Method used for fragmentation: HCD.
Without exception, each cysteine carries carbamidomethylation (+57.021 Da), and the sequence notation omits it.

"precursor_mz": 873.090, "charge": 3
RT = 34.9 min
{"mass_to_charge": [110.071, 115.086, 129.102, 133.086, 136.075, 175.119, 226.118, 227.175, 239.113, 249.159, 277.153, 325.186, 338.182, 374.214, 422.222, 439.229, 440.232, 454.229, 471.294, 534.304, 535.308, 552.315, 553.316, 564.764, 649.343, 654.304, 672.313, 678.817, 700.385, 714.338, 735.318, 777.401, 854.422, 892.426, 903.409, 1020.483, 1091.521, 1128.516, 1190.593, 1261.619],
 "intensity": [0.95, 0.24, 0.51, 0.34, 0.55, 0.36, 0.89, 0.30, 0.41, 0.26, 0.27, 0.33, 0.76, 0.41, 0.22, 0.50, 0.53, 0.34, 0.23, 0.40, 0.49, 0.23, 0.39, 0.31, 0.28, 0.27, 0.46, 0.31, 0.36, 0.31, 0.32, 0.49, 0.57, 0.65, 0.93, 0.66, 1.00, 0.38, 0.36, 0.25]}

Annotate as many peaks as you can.
110.071 -> Imm-H, 175.119 -> y1, 226.118 -> internal PQ, 325.186 -> internal PQV, 374.214 -> y4, 454.229 -> internal PQVE, 564.764 -> b10^2, 649.343 -> y6, 678.817 -> b12^2, 714.338 -> b13^2, 735.318 -> b6, 777.401 -> y7, 854.422 -> b16-H2O^2, 892.426 -> y8, 903.409 -> b8, 1020.483 -> y9, 1091.521 -> y10, 1128.516 -> b10, 1190.593 -> y11, 1261.619 -> y12

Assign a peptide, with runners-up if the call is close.
AQHPDWPAPQVEAVAQDQFQGAAR (99%)

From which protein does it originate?
Hyaluronidase-1 (HYAL1, Q12794), residues 157 to 180.

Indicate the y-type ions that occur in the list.
y1, y4, y6, y7, y8, y9, y10, y11 and y12.

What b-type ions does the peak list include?
b6, b8, b10, b12 and b13.